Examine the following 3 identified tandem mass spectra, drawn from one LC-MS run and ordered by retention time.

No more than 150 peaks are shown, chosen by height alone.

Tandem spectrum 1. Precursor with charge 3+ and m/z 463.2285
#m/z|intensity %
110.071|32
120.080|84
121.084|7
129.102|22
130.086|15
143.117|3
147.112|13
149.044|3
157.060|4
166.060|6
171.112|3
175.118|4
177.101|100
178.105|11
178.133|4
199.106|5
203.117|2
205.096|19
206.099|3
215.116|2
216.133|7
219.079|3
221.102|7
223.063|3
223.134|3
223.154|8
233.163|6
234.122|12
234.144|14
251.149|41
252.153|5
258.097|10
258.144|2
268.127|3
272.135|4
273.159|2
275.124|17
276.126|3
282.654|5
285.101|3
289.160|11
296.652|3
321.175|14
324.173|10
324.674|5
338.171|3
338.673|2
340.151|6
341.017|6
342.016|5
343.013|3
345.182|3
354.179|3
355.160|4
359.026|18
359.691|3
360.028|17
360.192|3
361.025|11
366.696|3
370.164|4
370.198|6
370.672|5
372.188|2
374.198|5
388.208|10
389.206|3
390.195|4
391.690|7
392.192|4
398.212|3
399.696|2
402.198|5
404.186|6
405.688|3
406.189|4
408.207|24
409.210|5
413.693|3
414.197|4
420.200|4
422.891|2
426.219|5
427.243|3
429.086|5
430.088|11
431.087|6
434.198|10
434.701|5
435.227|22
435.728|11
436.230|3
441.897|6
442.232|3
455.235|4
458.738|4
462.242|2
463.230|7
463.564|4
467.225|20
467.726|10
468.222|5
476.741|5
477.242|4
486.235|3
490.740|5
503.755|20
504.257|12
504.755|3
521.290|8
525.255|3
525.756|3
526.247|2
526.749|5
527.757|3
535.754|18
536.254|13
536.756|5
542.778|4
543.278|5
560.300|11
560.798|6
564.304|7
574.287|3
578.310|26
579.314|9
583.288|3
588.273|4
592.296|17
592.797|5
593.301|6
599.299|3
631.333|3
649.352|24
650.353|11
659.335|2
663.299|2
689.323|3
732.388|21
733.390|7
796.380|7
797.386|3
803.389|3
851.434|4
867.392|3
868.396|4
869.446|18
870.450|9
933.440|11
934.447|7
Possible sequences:
#1 GFLHHM(+15.99)AGLSSSK	firm
Modified residues: oxidation on M6
Explained intensity: 72%
Annotated peaks: 177.10 [a(2)] | 120.08 [imm(F)] | 251.15 [internal LH] | 110.07 [imm(H)] | 578.31 [y(6)] | 649.35 [y(7)] | 408.21 [y(4)] | 129.10 [y(1)-H2O] | 435.23 [y(9)-CH4SO²⁺] | 732.39 [y(8)-CH4SO] | 503.76 [y(10)-CH4SO²⁺] | 467.23 [y(9)²⁺] | 205.10 [b(2)] | 535.75 [y(10)²⁺] | 869.45 [y(9)-CH4SO] | 592.30 [b(5)] | 275.12 [internal HH] | 130.09 [y(1)-NH3] | 234.14 [y(2)] | 321.18 [y(3)] | 147.11 [y(1)] | 536.25 [y(10)²⁺ iso1] | 504.26 [y(10)-CH4SO²⁺ iso1] | 178.11 [a(2) iso1] | 435.73 [y(9)-CH4SO²⁺ iso1] | 650.35 [y(7) iso1] | 933.44 [y(9)] | 560.30 [y(6)-H2O] | 434.20 [b(8)²⁺] | 388.21 [internal LHH] | 467.73 [y(9)²⁺ iso1] | 579.31 [y(6) iso1] | 870.45 [y(9)-CH4SO iso1] | 223.15 [internal LH-CO] | 521.29 [y(5)] | 463.23 [precursor³⁺] | 216.13 [y(2)-H2O] | 796.38 [y(8)] | 733.39 [y(8)-CH4SO iso1] | 121.08 [imm(F) iso1] | 934.45 [y(9) iso1] | 564.30 [a(5)] | 593.30 [b(5) iso1] | 441.90 [precursor-CH4SO³⁺] | 434.70 [b(8)²⁺ iso1] | 536.76 [y(10)²⁺ iso2] | 409.21 [y(4) iso1] | 490.74 [b(9)²⁺] | 252.15 [internal LH iso1] | 526.75 [y(10)-H2O²⁺] | 390.20 [y(4)-H2O] | 455.24 [b(4)] | 463.56 [precursor³⁺ iso1] | 406.19 [b(7)²⁺ iso1] | 405.69 [b(7)²⁺] | 442.23 [precursor-CH4SO³⁺ iso1] | 631.33 [y(7)-H2O] | 285.10 [internal HM(+15.99)] | 436.23 [y(9)-CH4SO²⁺ iso2] | 525.26 [b(10)-H2O²⁺] | 143.12 [internal GL-CO] | 525.76 [b(10)-H2O²⁺ iso1] | 583.29 [y(11)-H2O²⁺] | 797.39 [y(8) iso1] | 867.39 [b(8)] | 296.65 [b(5)²⁺] | 206.10 [b(2) iso1] | 427.24 [a(4)] | 803.39 [b(8)-CH4SO] | 504.76 [y(10)-CH4SO²⁺ iso2] | 574.29 [b(5)-H2O] | 219.08 [internal M(+15.99)A] | 171.11 [internal GL] | 276.13 [internal HH iso1] | 258.14 [internal GLS]

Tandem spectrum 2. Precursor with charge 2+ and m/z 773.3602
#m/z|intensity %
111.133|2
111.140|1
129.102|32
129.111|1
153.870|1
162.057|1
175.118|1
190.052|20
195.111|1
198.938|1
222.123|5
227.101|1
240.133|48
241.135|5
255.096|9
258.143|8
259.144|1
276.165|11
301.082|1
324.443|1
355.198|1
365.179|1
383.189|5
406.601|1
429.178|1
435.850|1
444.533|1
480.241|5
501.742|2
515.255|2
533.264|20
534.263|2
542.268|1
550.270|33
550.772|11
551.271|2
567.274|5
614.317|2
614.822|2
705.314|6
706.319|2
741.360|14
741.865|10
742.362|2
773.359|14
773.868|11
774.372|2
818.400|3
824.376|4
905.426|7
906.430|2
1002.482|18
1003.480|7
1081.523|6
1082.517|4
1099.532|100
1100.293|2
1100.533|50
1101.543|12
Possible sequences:
#1 (+42.01)-M(+15.99)EKPPSLGDQETR	firm
Modified residues: acetylation on the N-terminus and oxidation on M1
Explained intensity: 89%
Annotated peaks: 1099.53 [y(10)] | 1100.53 [y(10) iso1] | 240.13 [internal EK-H2O] | 550.27 [y(10)²⁺] | 190.05 [b(1)] | 533.26 [y(4)] | 1002.48 [y(9)] | 773.36 [precursor²⁺] | 741.36 [precursor-CH4SO²⁺] | 1101.54 [y(10) iso2] | 276.17 [y(2)] | 550.77 [y(10)²⁺ iso1] | 773.87 [precursor²⁺ iso1] | 741.87 [precursor-CH4SO²⁺ iso1] | 255.10 [b(2)-CH4SO] | 258.14 [internal EK] | 905.43 [y(8)] | 1003.48 [y(9) iso1] | 705.31 [y(6)] | 1081.52 [y(10)-H2O] | 383.19 [b(3)-CH4SO] | 480.24 [b(4)-CH4SO] | 241.14 [internal EK-H2O iso1] | 567.27 [internal PPSLGD] | 824.38 [b(7)-NH3] | 818.40 [y(7)] | 906.43 [y(8) iso1] | 742.36 [precursor-CH4SO²⁺ iso2] | 534.26 [y(4) iso1] | 501.74 [y(9)²⁺] | 774.37 [precursor²⁺ iso2] | 614.82 [y(11)²⁺ iso1] | 551.27 [y(10)²⁺ iso2] | 614.32 [y(11)²⁺] | 706.32 [y(6) iso1] | 515.26 [y(4)-H2O] | 301.08 [b(2)-H2O] | 429.18 [b(3)-H2O] | 162.06 [a(1)] | 355.20 [internal EKP] | 175.12 [y(1)] | 259.14 [internal EK iso1] | 195.11 [internal PP]

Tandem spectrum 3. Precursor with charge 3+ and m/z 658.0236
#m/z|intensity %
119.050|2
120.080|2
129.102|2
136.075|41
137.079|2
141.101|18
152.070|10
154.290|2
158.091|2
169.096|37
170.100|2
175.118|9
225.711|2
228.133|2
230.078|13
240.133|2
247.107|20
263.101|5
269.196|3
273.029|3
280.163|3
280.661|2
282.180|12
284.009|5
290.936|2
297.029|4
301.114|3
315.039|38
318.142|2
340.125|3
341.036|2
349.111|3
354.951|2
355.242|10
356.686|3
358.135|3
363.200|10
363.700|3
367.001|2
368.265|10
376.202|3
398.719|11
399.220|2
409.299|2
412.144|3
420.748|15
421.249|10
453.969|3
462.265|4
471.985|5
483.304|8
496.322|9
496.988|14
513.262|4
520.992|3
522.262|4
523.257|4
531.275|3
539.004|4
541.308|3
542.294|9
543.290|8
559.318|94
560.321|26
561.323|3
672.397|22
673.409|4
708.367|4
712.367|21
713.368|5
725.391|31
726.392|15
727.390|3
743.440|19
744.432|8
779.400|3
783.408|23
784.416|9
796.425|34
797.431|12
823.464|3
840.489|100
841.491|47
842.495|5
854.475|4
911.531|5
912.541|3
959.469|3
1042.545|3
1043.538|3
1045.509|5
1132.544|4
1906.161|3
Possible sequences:
#1 (+42.01)-KVVQNDAYTAPALPSSIR	good
Modified residues: acetylation on the N-terminus
Explained intensity: 56%
Annotated peaks: 840.49 [y(8)] | 559.32 [y(5)] | 841.49 [y(8) iso1] | 136.08 [imm(Y)] | 169.10 [internal AP] | 560.32 [y(5) iso1] | 672.40 [y(6)] | 743.44 [y(7)] | 141.10 [internal AP-CO] | 420.75 [y(8)²⁺] | 230.08 [internal ND] | 282.18 [internal PAL] | 421.25 [y(8)²⁺ iso1] | 542.29 [y(5)-NH3] | 175.12 [y(1)] | 842.50 [y(8) iso2] | 911.53 [y(9)] | 462.27 [y(4)] | 1132.54 [b(10)] | 522.26 [b(9)-H2O²⁺] | 708.37 [b(6)-H2O] | 280.16 [y(5)²⁺] | 541.31 [y(5)-H2O] | 912.54 [y(9) iso1] | 823.46 [y(8)-NH3] | 779.40 [b(7)-H2O] | 301.11 [internal NDA] | 561.32 [y(5) iso2] | 358.14 [internal QND] | 170.10 [internal AP iso1] | 240.13 [internal APA] | 158.09 [y(1)-NH3] | 280.66 [y(5)²⁺ iso1] | 228.13 [internal VQ] | 137.08 [imm(Y) iso1]

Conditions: Taxonomy: Homo sapiens. These are HCD spectra.